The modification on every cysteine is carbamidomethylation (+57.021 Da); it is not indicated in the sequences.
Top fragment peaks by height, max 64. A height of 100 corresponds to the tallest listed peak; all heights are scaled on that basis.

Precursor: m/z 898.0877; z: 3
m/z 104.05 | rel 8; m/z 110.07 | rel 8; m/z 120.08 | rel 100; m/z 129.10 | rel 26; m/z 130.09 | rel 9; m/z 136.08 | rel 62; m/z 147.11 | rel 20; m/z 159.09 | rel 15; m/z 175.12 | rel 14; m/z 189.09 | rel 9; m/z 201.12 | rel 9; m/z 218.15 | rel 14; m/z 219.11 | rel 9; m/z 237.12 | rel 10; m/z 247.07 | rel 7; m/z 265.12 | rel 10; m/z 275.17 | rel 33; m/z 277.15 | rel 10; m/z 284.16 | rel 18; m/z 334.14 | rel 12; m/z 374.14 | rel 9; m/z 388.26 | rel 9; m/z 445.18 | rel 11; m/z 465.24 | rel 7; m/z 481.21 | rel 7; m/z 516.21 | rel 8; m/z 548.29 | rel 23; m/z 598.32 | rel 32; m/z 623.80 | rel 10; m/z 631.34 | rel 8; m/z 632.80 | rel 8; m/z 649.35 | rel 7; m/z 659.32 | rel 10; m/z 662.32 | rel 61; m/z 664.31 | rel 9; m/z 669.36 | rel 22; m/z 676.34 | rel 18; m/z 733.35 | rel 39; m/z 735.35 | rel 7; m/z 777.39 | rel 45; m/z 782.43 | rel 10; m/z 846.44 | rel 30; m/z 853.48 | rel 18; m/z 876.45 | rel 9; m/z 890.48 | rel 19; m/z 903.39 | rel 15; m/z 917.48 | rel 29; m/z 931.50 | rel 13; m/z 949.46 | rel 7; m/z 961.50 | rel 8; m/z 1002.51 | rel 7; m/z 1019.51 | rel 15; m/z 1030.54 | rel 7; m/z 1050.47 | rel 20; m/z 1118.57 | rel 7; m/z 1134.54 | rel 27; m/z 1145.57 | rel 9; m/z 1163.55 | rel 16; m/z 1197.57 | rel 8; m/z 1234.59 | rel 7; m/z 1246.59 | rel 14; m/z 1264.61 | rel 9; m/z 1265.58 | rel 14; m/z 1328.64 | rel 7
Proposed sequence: DTSQDKLDFITYMDELTQCIGAK
Confidence in the match: confident, 99%
PTMs: only the fixed ones | Mass error: +0.2 ppm | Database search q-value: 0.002 | Source protein: Dimethylaniline monooxygenase [N-oxide-forming] 4 (Fmo4, Q8VHG0) | Protein positions: 421-443 | Protein's organism: Mus musculus | Precursor neutral mass: 2691.241 Da | Order not shown by the fragments: D1-D8
Assignments: 104.05 = imm(M), 120.08 = imm(F), 129.10 = y1-H2O, 130.09 = y1-NH3, 136.08 = imm(Y), 147.11 = y1, 189.09 = a2, 201.12 = y2-NH3, 218.15 = y2, 237.12 = internal-TY-CO, 247.07 = internal-MD, 265.12 = internal-TY, 275.17 = y3, 388.26 = y4, 548.29 = y5, 623.80 = b11-H2O 2+, 632.80 = b11 2+, 659.32 = y6-NH3, 676.34 = y6, 777.39 = y7, 890.48 = y8, 903.39 = b8, 1019.51 = y9, 1050.47 = b9, 1134.54 = y10, 1163.55 = b10, 1246.59 = b11-H2O, 1264.61 = b11, 1265.58 = y11

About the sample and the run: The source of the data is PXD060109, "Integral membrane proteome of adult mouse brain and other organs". The sample originates from Mus musculus. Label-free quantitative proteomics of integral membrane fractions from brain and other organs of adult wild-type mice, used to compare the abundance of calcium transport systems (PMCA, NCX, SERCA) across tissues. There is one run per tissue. The sample: genotype: wild type; material: kidney; extract: integral membrane fraction (carbonate-extracted); time: adult. Cleaved with trypsin.